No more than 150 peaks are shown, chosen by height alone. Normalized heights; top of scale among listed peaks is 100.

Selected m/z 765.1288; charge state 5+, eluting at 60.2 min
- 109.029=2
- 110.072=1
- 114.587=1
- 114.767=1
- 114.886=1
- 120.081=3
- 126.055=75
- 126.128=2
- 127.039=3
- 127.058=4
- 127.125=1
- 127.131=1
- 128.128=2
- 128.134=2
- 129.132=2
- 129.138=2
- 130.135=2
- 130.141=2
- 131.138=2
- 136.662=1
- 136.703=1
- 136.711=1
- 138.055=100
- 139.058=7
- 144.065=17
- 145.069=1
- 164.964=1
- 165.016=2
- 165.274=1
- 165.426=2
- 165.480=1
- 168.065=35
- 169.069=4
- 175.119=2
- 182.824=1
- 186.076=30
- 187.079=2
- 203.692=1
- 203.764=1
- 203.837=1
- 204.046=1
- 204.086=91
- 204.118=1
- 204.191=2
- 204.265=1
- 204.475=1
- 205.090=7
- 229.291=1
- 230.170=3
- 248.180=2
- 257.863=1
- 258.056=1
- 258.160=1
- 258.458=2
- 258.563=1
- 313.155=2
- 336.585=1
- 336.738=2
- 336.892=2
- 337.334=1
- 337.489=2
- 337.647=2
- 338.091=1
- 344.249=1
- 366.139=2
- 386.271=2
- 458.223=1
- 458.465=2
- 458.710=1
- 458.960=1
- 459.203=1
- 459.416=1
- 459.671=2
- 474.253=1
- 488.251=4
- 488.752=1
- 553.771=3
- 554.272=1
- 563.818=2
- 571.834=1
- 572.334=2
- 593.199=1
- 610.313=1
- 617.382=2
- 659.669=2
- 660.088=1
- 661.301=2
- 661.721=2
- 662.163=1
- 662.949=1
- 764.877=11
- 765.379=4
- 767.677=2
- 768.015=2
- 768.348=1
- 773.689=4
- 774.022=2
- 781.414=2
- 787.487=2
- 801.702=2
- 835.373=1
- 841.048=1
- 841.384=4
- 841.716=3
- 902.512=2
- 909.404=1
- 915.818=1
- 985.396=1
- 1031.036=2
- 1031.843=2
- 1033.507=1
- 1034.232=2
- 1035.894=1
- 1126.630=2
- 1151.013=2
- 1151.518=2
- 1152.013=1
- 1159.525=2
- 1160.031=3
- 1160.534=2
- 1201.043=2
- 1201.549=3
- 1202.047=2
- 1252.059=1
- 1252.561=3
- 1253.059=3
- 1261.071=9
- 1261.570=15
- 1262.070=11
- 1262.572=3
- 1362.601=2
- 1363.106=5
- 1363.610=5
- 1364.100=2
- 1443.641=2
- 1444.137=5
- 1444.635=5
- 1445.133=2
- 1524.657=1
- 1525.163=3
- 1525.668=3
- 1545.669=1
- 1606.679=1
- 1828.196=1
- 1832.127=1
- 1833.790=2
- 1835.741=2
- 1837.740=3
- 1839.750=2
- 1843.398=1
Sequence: (+229.16)-RHEEGHMLN(+1501.56)C(+57.02)TC(+57.02)FGQGR as its M+2 isotope
Confidence: probable, 90%
Runners-up: nothing close
Modifications: a TMT 6/10/11-plex tag on the N-terminus, an N-glycan of composition HexNAc5Hex3 on N9, carbamidomethylation on C10 and carbamidomethylation on C12; Chemical formula: C149[13C]4H244N37[15N]O69S3; Calculated monoisotopic mass: 3818.6019 Da; Explained intensity: 62%; Cleavages seen: 6 of 16; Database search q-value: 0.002; Source protein: Fibronectin (Fn1, P11276); Residues: 534-550; Observed mass: 3820.608 Da (M+2 peak); Residues whose order the peaks leave open: H2-E4, G5-H6, L8-N9, C10-G16
Fragment ions: immonium H at 110.072, immonium F at 120.081, reporter at 126.128, reporter at 127.125, reporter at 127.131, reporter at 128.128, reporter at 128.134, reporter at 129.132, reporter at 129.138, reporter at 130.135, reporter at 130.141, reporter at 131.138, oxonium HexNAc fragment at 138.055, oxonium HexNAc fragment 13C at 139.058, oxonium HexNAc fragment at 144.065, oxonium HexNAc fragment 13C at 145.069, oxonium HexNAc-2H2O at 168.065, oxonium HexNAc-2H2O 13C at 169.069, y1+ at 175.119, oxonium HexNAc-H2O at 186.076, oxonium HexNAc-H2O 13C at 187.079, oxonium HexNAc at 204.086, tag ion at 230.170, oxonium HexHexNAc at 366.139, b1+ at 386.271, b6++ at 488.251, b6++ 13C at 488.752, b7++ at 553.771, b7++ 13C at 554.272, b4+ at 781.414, Y1+++ at 841.048, Y1+++ 13C at 841.384, Y1+++ 13C2 at 841.716, y8+ at 985.396, Y0++ at 1159.525, Y0++ 13C at 1160.031, Y0++ 13C2 at 1160.534, Y1++ at 1261.071, Y1++ 13C at 1261.570, Y1++ 13C2 at 1262.070, Y1++ 13C3 at 1262.572, Y2++ at 1362.601, Y2++ 13C at 1363.106, Y2++ 13C2 at 1363.610, Y2++ 13C3 at 1364.100, Y3++ at 1443.641, Y3++ 13C at 1444.137, Y3++ 13C2 at 1444.635, Y3++ 13C3 at 1445.133

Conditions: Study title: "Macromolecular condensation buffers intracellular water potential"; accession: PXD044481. The sample is from Mus musculus. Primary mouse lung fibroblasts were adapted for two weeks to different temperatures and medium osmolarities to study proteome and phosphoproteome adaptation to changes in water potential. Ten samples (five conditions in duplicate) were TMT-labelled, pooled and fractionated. Sample details: material: primary lung fibroblasts; tmt channels: control, hypoosmotic, hyperosmotic, low temperature, high temperature (duplicates) mixed in one run. The proteins had been digested by trypsin. Measured on Q Exactive (HCD).